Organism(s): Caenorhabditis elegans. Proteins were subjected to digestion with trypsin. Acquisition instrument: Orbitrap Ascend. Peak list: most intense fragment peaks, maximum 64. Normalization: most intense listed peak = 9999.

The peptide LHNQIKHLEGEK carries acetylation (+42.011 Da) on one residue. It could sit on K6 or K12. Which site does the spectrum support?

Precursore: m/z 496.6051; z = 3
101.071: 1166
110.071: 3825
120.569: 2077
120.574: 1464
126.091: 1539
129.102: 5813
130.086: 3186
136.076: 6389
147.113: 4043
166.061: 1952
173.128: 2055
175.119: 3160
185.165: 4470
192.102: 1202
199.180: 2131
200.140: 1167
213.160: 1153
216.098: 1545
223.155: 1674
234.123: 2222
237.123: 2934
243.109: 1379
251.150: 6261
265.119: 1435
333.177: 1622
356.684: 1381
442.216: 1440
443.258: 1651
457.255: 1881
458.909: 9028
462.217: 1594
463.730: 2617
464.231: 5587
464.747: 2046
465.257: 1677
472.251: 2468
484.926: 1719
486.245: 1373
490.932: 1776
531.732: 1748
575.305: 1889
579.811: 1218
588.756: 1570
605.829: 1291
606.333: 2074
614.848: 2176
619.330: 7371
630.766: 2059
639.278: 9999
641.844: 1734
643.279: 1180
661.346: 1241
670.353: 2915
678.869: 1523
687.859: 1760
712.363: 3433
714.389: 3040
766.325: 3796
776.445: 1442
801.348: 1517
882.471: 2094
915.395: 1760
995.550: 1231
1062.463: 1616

On the basis of y1 at 147.113, y5 at 575.305 and y6 at 712.363, the site that fits is K6, not K12. The modification is placed on K6, which gives LHNQIK(+42.01)HLEGEK.

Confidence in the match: 0.90
Fragment annotation: 147.113 [y1]; 333.177 [y3]; 462.217 [y4]; 575.305 [y5]; 712.363 [y6]; 356.684 [y6++]; 882.471 [y7]; 995.550 [y8]; 619.330 [y10++]; 687.859 [y11++]; 458.909 [y11+++]; 251.150 [b2]; 606.333 [b5]; 776.445 [b6]; 457.255 [b7++]; 129.102 [y1-H2O]; 130.086 [y1-NH3]; 223.155 [a2]; 490.932 [precursor-NH3+++]; 101.071 [imm(Q)]; 110.071 [imm(H)]; 126.091 [imm(K(ac)-NH3)]